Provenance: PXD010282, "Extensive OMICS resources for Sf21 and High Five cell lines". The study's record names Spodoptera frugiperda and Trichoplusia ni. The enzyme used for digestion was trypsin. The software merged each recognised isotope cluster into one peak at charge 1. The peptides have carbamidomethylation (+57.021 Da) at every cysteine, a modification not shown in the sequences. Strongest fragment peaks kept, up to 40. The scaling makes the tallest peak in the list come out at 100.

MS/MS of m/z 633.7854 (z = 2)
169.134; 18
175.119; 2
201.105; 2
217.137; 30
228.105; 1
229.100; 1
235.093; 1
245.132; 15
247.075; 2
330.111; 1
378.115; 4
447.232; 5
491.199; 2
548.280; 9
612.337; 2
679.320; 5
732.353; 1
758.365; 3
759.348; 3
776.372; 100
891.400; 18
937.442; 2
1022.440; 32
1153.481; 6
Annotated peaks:
- 776.372: y_7
- 1022.440: y_9
- 217.137: a_2
- 891.400: y_8
- 245.132: b_2
- 548.280: y_5
- 1153.481: y_10
- 679.320: y_6
- 447.232: y_4
- 378.115: internal MMD
- 759.348: y_7-NH3
- 758.365: y_7-H2O
- 491.199: b_4
- 247.075: internal MD
- 175.119: y_1
- 201.105: internal PM-CO
- 229.100: internal PM
Candidate: LMMDPMTGTNR (prob. 0.99)
Modified residues: none
Formula: C50H87N15O17S3
Error: -0.3 ppm
Bonds covered: 8 of 10
Stretches of unproven order: G8-N10